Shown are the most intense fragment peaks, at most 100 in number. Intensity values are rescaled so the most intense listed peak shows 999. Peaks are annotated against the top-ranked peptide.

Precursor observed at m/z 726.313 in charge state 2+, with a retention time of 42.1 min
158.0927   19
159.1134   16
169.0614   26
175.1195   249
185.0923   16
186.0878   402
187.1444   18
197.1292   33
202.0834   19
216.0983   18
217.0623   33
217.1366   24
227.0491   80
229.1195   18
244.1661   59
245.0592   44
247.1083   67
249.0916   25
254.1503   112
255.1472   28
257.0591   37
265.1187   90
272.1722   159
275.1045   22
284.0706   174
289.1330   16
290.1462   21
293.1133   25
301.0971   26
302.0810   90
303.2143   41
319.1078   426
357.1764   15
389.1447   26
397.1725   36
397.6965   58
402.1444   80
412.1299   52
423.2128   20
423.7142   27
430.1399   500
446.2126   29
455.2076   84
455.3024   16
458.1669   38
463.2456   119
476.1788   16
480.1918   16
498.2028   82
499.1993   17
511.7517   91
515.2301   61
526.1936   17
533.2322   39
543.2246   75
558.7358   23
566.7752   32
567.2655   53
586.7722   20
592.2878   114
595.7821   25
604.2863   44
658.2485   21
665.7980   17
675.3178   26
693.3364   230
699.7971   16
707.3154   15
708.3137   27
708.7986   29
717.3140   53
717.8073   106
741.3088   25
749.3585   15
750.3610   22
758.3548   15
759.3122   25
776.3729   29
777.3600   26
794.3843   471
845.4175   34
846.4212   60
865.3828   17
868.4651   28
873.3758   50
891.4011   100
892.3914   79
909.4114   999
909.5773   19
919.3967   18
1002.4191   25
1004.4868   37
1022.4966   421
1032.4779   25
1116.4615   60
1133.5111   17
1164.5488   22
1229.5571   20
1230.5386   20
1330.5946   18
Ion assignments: no assignments
Best match: unassigned

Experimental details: Species of origin: Bombyx mori. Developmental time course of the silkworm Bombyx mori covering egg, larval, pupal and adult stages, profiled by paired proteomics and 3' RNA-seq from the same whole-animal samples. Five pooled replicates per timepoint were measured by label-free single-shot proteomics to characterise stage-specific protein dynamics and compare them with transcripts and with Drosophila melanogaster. Conditions of this sample: material: whole animal; time: pupa, day 3 post-pupation; stage: pupa. Proteins were digested with trypsin. Precursors were fragmented using HCD; instrument: Orbitrap Exploris 480.